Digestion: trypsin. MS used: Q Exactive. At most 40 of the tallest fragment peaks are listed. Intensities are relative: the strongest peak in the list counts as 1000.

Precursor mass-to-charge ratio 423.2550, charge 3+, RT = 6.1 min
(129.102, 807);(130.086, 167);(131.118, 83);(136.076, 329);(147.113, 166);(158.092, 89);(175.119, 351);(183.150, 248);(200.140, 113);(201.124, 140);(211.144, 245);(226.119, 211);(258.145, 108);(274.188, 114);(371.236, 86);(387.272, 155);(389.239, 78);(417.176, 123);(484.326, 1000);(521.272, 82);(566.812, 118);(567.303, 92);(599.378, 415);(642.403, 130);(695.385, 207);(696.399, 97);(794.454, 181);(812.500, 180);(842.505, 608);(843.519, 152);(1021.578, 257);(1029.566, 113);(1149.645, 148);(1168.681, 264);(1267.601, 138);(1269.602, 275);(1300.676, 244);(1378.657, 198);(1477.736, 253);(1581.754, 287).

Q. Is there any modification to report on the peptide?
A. Negative.

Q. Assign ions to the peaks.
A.
175.12  y_1
274.19  y_2
387.27  y_3
484.33  y_4
812.50  y_8
1168.68  y_11
158.09  y_1-NH3
695.39  b_7-H2O
258.15  internal GLS

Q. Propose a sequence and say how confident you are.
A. VNNKGLSAPIVR (99%)

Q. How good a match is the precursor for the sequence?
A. We calculate m/z 423.2542, so the error is +1.9 ppm.

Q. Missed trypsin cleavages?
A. 1 missed, following K4.

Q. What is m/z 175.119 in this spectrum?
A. The peak at m/z 175.119 comes from y_1, that is, the last residue (R), charge 1+.

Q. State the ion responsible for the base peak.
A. It is y_4 at m/z 484.326: the last 4 residues (PIVR), charge 1+.